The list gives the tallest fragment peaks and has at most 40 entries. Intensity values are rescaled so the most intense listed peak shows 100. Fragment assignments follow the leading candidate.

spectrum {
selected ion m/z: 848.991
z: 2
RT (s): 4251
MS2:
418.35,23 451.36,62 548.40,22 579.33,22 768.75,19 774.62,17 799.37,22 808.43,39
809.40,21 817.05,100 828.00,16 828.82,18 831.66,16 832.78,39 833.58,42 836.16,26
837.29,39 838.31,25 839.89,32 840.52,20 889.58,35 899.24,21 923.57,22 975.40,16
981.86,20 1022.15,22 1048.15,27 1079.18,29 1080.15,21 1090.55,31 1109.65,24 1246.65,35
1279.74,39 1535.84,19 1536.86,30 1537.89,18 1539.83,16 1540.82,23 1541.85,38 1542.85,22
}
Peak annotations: 451.36 is y1 +K(+304.21); 808.43 is y4 +LED; 923.57 is y5 +D; 1109.65 is y6 +W; 1279.74 is y8 +GL; 418.35 is b1 +(+304.21)-I; 774.62 is b4 +GLW; 889.58 is b5 +D; 1246.65 is b8 +LED; 548.40 is y2-H2O; 839.89 is p-H2O(2+); 809.40 is y4 13C
ID: (+304.21)-IGLWDLEDK(+304.21)
ID confidence: firm, 99%
Chemical formula: C66[13C]14H127N13[15N]4O22 | Theoretical neutral mass: 1695.9693 Da | Share of listed intensity explained: 33% | Backbone bonds with an ion: 5 of 8 | Source protein: WD repeat-containing protein 36 (WDR36, Q8NI36) | Location: 258-266 | Taxon: Homo sapiens | Observed mass: 1695.967 Da | Cleavage: one end was not made by the enzyme | Stretches of unproven order: G2-L3, L6-D8

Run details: Sample organism: Homo sapiens. The sample: strain: HEK293T; material: cultured cells; extract: AHA-labelled newly synthesized proteins, streptavidin enrichment. Proteolytic enzyme: trypsin. Spectra were recorded on Orbitrap Fusion Lumos using CID fragmentation. MS2 resolution: low (0.5 m/z tolerance).